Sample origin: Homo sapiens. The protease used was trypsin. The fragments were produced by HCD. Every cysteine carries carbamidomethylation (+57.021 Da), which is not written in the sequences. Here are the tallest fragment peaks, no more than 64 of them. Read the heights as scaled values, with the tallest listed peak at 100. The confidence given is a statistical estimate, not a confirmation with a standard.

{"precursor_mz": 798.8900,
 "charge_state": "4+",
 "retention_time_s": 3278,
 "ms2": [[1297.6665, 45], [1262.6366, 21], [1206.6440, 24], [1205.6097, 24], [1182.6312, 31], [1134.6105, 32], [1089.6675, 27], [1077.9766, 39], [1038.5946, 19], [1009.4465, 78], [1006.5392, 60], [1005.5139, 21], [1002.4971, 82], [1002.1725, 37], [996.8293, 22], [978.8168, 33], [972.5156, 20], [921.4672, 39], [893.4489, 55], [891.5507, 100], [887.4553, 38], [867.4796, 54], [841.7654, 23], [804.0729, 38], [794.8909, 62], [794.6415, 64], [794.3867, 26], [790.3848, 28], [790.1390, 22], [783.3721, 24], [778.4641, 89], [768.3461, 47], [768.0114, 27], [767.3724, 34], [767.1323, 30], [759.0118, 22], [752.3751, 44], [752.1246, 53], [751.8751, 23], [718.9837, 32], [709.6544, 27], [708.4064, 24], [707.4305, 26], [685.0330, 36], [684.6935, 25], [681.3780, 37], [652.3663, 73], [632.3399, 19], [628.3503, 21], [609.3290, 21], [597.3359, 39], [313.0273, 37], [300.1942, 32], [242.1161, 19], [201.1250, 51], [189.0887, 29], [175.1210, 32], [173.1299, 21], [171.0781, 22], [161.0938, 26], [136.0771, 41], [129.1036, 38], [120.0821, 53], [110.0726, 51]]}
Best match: STAGDTHLGGEDFDNRMVNHFIAEFKRK
Est. probability: 0.90
Other possibilities: none found
Modified residues: none
Precursor mass error: +3.2 ppm
Bonds covered: 11 of 27
Protein match: Heat shock cognate 71 kDa protein (HSPA8, P11142)
Residues whose order the peaks leave open: S1-T2, A3-T6, G9-D12, F13-D14, N15-N19, E24-K28
Labelled peaks:
| m/z | ion |
|---|---|
| 110.07 | immonium H |
| 120.08 | immonium F |
| 129.10 | y1-H2O+ |
| 161.09 | a2+ |
| 171.08 | b2-H2O+ |
| 189.09 | b2+ |
| 242.12 | b3-H2O+ |
| 597.34 | y14+++ |
| 684.69 | y16+++ |
| 685.03 | y16+++ isotope |
| 707.43 | y5+ |
| 718.98 | b20+++ |
| 751.88 | y26++++ |
| 752.12 | y26++++ isotope |
| 752.38 | y26++++ 2nd isotope |
| 768.01 | b21+++ |
| 768.35 | b21+++ isotope |
| 778.46 | y6+ |
| 783.37 | b8+ |
| 794.39 | precursor-H2O++++ |
| 794.64 | precursor-NH3++++ |
| 794.89 | precursor-NH3++++ isotope |
| 804.07 | y20+++ |
| 841.77 | y21+++ |
| 887.46 | y22+++ |
| 891.55 | y7+ |
| 1002.17 | y26+++ |
| 1009.45 | b19++ |
| 1077.98 | b20++ |
| 1205.61 | y20++ |